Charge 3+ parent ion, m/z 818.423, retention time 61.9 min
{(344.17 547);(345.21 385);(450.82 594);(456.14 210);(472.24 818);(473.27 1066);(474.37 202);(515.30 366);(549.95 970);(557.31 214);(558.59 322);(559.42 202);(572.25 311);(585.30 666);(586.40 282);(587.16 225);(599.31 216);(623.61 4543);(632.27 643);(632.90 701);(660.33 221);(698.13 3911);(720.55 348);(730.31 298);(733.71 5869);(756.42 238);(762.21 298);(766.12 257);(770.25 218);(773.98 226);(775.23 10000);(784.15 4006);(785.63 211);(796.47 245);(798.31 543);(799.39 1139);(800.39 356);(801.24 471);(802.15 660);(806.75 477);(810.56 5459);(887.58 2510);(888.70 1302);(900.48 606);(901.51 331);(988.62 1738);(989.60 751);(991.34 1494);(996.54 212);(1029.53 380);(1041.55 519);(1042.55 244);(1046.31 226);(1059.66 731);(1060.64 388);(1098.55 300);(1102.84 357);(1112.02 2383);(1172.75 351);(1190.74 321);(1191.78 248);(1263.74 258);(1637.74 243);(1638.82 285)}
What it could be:
1. [TMT6plex]-NPSAMAVESFMATAPFVQIGR | confident
Share of listed intensity explained: 83% | Cleavages seen: 13 of 20 | Organism: Homo sapiens
Matched peaks: 344.17 b1 | 473.27 y4 | 474.37 y4 isotope | 549.95 b9-H2O 2+ | 572.25 y5 | 599.31 b4 | 623.61 b10-H2O 2+ | 632.27 b10 2+ | 698.13 b11 2+ | 730.31 b5 | 733.71 b12 2+ | 775.23 b13-H2O 2+ | 784.15 b13 2+ | 799.39 y7-NH3 | 800.39 y7-NH3 isotope | 810.56 b14-H2O 2+ | 887.58 y8 | 888.70 y8 isotope | 900.48 b7 | 901.51 b7 isotope | 988.62 y9 | 989.60 y9 isotope | 991.34 b17 2+ | 1029.53 b8 | 1059.66 y10 | 1060.64 y10 isotope | 1098.55 b9-H2O | 1112.02 b19 2+ | 1190.74 y11 | 1191.78 y11 isotope | 1263.74 b10 | 1637.74 b14 | 1638.82 b14 isotope

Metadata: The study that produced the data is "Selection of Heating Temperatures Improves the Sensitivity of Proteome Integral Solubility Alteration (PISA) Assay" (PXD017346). Species sampled: Homo sapiens. Conditions of this sample: material: cell line lysate. Proteolysis: trypsin. Mass spectrometer Orbitrap Fusion, fragmentation CID. Fragment m/z values are accurate only to about 0.5.